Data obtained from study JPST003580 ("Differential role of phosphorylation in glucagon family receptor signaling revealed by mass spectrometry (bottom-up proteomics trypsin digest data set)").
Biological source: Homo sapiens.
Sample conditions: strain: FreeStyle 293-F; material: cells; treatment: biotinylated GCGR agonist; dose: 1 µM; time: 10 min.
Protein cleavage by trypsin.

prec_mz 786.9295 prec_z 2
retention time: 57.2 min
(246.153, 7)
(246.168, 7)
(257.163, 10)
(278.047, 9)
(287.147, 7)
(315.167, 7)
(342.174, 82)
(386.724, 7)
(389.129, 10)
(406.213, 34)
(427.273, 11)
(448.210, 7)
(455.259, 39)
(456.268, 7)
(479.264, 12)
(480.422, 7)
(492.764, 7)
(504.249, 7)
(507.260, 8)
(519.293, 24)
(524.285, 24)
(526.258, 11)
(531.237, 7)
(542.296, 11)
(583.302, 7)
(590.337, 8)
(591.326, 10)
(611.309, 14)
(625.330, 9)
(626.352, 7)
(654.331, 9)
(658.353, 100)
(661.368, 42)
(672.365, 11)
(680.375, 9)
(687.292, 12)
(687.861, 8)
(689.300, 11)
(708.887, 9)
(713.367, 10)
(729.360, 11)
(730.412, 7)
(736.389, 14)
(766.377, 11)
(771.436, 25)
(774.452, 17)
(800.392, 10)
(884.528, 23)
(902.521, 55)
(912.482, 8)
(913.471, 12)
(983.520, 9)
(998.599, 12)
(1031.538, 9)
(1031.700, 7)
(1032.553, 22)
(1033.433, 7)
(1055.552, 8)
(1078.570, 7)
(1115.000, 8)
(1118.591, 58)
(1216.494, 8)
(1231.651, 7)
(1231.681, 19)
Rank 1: (cam)-VGQLSEGAIAAIMQK
Confidence: 90%
Modifications: carbamidomethylation on the N-terminus; Theoretical neutral mass: 1571.8341 Da; Precursor mass error: +6.6 ppm; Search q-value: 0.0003; Protein match: Replication protein A 70 kDa DNA-binding subunit (RPA1, P27694); Position in protein: 2-16; Precursor neutral mass: 1571.844 Da; Residues the ladder does not order: G7-A8, M13-K15
Fragment annotation: y2-H2O+ = 257.163, b3+ = 342.174, y3+ = 406.213, b4+ = 455.259, y4+ = 519.293, b5-H2O+ = 524.285, b5+ = 542.296, y5+ = 590.337, y6+ = 661.368, y13++ = 680.375, y14++ = 708.887, y7+ = 774.452, y9+ = 902.521, b9+ = 912.482, b10+ = 983.520, y10+ = 1031.538, y11+ = 1118.591, y12+ = 1231.681